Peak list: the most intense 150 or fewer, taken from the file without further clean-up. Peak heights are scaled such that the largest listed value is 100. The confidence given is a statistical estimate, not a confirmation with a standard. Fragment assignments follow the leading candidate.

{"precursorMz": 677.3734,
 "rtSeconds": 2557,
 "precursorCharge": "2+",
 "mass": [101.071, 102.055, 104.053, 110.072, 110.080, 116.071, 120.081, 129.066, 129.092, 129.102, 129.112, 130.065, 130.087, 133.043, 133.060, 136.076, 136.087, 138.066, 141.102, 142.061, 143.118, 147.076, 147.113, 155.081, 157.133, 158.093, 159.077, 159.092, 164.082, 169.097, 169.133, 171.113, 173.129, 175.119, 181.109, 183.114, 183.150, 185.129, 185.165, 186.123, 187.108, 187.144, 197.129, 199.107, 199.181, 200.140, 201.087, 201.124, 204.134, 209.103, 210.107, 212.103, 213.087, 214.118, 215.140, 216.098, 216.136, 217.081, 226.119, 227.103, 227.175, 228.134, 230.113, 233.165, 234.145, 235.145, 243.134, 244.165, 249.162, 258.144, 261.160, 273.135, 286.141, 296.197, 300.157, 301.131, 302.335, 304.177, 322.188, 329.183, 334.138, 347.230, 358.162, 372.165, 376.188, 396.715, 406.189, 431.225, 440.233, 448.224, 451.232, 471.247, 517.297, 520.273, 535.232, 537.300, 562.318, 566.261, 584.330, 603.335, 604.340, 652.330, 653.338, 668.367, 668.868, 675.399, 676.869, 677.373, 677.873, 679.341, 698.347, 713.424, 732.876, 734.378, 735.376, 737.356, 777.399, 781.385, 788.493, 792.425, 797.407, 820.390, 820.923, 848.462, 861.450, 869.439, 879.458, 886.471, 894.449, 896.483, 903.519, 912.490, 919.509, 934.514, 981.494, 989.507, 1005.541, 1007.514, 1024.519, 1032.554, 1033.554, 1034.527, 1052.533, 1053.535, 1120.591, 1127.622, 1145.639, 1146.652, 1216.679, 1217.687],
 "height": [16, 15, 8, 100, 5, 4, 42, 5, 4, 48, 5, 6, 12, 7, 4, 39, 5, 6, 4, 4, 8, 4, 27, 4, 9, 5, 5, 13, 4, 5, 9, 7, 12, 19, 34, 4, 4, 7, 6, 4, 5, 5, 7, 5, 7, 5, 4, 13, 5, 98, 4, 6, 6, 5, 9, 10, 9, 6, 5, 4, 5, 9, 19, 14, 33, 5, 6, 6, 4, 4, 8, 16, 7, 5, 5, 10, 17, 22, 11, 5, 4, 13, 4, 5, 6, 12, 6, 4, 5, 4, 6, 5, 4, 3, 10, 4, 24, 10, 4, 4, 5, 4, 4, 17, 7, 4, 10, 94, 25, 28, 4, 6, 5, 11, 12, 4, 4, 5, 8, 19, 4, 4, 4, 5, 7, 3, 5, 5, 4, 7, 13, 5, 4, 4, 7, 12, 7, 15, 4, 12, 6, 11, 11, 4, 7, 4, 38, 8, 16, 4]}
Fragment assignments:
* 101.071 = immonium Q
* 102.055 = immonium E
* 110.072 = immonium H
* 129.102 = y1-H2O
* 130.087 = y1-NH3
* 147.113 = y1
* 157.133 = internal AL-CO
* 173.129 = internal IS-CO
* 181.109 = a2
* 183.114 = internal IS-H2O
* 185.129 = internal AL
* 199.181 = internal LI-CO
* 201.124 = internal IS
* 209.103 = b2
* 210.107 = b2 isotope
* 215.140 = internal LE-CO
* 216.098 = internal SQ
* 216.136 = y2-H2O
* 227.175 = internal LI
* 234.145 = y2
* 243.134 = internal LE
* 304.177 = b3-H2O
* 322.188 = b3
* 329.183 = internal ISQ
* 347.230 = y3
* 358.162 = internal LED
* 396.715 = b7++
* 431.225 = b8-H2O++
* 440.233 = b8++
* 451.232 = b4
* 471.247 = internal LEDL
* 562.318 = y5
* 566.261 = b5
* 668.367 = precursor-H2O++
* 668.868 = precursor-H2O++ isotope
* 675.399 = y6
* 677.373 = precursor++
* 677.873 = precursor++ isotope
* 679.341 = b6
* 788.493 = y7
* 792.425 = b7
* 861.450 = b8-H2O
* 879.458 = b8
* 903.519 = y8
* 989.507 = b9-H2O
* 1007.514 = b9
* 1032.554 = y9
* 1033.554 = y9 isotope
* 1120.591 = b10
* 1127.622 = y10-H2O
* 1145.639 = y10
* 1146.652 = y10 isotope
* 1216.679 = y11
* 1217.687 = y11 isotope
Potential peptides:
1) HALEDLISQISK	confident, 99%
Chemical formula: C59H100N16O20; Calculated mass: 1352.7300 Da; Matched intensity: 59%; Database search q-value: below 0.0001; Neutral mass: 1352.732 Da; Order taken from the database: none
Probable co-eluting peptide: DGLVANGAQFVDEPVVVDGK, 3+, precursor 677.01. Ions: y2 204.134, b3 286.141, y5 517.297, b8 698.347, y7 713.424

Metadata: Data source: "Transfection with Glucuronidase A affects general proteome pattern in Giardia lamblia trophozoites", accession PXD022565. Sampled organism(s): Giardia duodenalis assemblage B. Sample conditions: strain: WBC6; material: trophozoites; genotype: wild type (untransfected); medium: modified TYI-S-33. The protease here was trypsin. For these measurements the instrument was Q Exactive HF and fragmentation was done by HCD.